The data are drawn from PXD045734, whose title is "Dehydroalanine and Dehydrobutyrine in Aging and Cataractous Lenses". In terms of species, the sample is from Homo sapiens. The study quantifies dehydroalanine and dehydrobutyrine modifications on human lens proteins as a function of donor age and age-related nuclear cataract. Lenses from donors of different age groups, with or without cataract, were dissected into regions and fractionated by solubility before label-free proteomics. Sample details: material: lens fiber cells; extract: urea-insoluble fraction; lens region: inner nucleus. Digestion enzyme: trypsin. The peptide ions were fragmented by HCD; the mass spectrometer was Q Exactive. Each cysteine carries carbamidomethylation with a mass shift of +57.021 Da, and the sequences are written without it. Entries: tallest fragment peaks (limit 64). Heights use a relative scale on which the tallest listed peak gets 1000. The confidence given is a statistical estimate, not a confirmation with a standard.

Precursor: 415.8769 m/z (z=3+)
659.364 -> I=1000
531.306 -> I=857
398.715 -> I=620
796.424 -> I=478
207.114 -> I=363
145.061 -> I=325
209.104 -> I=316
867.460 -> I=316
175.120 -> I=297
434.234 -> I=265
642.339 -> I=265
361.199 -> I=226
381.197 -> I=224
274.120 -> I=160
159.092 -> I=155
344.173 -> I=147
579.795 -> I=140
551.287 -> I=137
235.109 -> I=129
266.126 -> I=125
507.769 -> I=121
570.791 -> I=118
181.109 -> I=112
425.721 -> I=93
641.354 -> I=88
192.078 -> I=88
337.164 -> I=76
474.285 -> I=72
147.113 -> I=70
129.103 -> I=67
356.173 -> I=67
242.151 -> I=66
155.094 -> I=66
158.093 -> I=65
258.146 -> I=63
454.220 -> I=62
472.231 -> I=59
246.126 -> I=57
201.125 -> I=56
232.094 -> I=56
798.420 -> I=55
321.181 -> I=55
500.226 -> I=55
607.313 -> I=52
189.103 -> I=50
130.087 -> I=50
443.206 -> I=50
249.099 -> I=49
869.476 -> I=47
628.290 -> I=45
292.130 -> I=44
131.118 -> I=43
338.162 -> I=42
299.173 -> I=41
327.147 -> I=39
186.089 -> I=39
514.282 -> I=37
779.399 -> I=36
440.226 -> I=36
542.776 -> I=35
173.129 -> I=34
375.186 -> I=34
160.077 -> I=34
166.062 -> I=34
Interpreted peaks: 175.120 = y1, 361.199 = y2, 474.285 = y3, 531.306 = y4, 659.364 = y5, 796.424 = y6, 398.715 = y6²⁺, 867.460 = y7, 434.234 = y7²⁺, 507.769 = y8²⁺, 551.287 = y9²⁺, 579.795 = y10²⁺, 145.061 = b2, 232.094 = b3, 158.093 = y1-NH3, 344.173 = y2-NH3, 514.282 = y4-NH3, 642.339 = y5-NH3, 779.399 = y6-NH3, 425.721 = y7-NH3²⁺, 542.776 = y9-NH3²⁺, 570.791 = y10-H2O²⁺, 181.109 = AH-CO internal, 186.089 = QG internal, 207.114 = SF-CO internal, 209.104 = AH internal, 235.109 = SF internal, 266.126 = HQ internal, 274.120 = GSF-H2O internal, 292.130 = GSF internal, 299.173 = QGL internal, 337.164 = AHQ internal, 356.173 = FAH internal, 443.206 = SFAH internal, 159.092 = imm W
Proposed sequence: SGSFAHQGLWR - high
PTMs: none
Calculated mass: 1244.6051 Da
Cleavages seen: 10 of 10
Species: Homo sapiens
Peptide ends: one end was not made by the enzyme
Residues whose order the peaks leave open: none